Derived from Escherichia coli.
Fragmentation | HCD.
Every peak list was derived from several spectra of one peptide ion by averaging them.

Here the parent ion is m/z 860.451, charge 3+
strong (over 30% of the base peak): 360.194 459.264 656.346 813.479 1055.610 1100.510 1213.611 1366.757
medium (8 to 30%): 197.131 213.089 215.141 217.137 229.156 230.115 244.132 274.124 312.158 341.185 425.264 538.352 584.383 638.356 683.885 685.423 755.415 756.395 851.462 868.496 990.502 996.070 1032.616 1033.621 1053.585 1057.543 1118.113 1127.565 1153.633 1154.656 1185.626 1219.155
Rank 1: VMAE[Carboxy]NGRLNALPDVLEQFIHLR
Certainty: good
Modifications: carboxylation on E4 | Protein: ATP synthase subunit delta (atpH, P0ABA4) | Location: 79-100
Assigned peaks: internal PDV at 312.158, y3 at 425.264, y4 at 538.352, y11 2+ at 683.885, y5 at 685.423, y6 at 813.479, y17 2+ at 996.070, y8 at 1055.610, b10 at 1100.510, y9 at 1154.656, a11 at 1185.626, b11 at 1213.611, y11 at 1366.757